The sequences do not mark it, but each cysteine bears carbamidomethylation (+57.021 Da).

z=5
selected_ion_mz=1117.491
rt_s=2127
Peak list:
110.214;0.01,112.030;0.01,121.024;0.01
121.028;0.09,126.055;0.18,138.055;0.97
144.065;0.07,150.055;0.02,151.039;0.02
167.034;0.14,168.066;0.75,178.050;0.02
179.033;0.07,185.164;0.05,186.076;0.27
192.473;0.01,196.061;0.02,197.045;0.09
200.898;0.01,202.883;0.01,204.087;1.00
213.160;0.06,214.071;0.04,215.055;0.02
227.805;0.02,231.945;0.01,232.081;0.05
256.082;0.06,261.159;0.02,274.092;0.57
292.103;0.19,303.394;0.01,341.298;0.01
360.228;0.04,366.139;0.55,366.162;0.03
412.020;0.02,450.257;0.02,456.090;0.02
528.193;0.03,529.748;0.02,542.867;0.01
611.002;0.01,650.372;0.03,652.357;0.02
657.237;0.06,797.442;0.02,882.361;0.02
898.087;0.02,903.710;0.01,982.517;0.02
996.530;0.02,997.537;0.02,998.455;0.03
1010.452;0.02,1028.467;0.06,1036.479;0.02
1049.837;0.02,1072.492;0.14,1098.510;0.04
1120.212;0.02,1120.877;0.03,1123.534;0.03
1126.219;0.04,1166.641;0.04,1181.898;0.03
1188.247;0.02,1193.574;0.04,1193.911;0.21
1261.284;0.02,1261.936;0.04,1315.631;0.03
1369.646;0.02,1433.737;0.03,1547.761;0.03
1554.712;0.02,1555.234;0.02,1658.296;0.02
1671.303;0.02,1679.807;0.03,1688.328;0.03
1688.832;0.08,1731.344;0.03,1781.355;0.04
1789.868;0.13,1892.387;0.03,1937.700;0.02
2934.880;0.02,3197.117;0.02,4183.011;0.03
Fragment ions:
- y(4), 450.257
- y(6) +SI, 650.372
- y(7) +F, 797.442
- y(9) +AQ, 996.530
- y(11) +GL, 1166.641
- y(12)^2+ +H, 652.357
- y(14) +DE, 1547.761
- b(2) +VI, 213.160
- b(3) +F, 360.228
- b(19)-NH3^2+, 1028.467
- a(2), 185.164
- oxonium HexNAc fragment, 138.055
- oxonium HexNAc fragment, 144.065
- oxonium HexNAc-2H2O, 168.066
- oxonium HexNAc-H2O, 186.076
- oxonium HexNAc, 204.087
- oxonium NeuAc-H2O, 274.092
- oxonium NeuAc, 292.103
- oxonium HexHexNAc, 366.139
- oxonium Hex2HexNAc, 528.193
- oxonium HexHexNAcNeuAc, 657.237
- Y2^3+, 1261.284
- Y0^2+, 1688.328
- Y1^2+, 1789.868
- internal IF, 261.159
- Y0^2+ isotope, 1688.832
Possible identities:
  VIFITANEANHNSNTTTDEHGLAQFSITTTK with an N-glycan of about 2206 Da, composition not settled, taking the precursor as the M+2 isotope peak (fairly high)
Precursor neutral mass: 5582.419 Da

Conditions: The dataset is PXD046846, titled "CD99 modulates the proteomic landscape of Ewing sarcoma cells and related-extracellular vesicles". The sample was sourced from Homo sapiens. Conditions of this sample: strain: TC-71; material: extracellular vesicles from cell culture medium; health: Ewing sarcoma; medium: IMDM with 10% vesicle-depleted fetal bovine serum; time: 24 h conditioning; extract: RIPA lysate, tryptic digest. Proteolysis was carried out with trypsin. Instrument for these spectra: Q Exactive.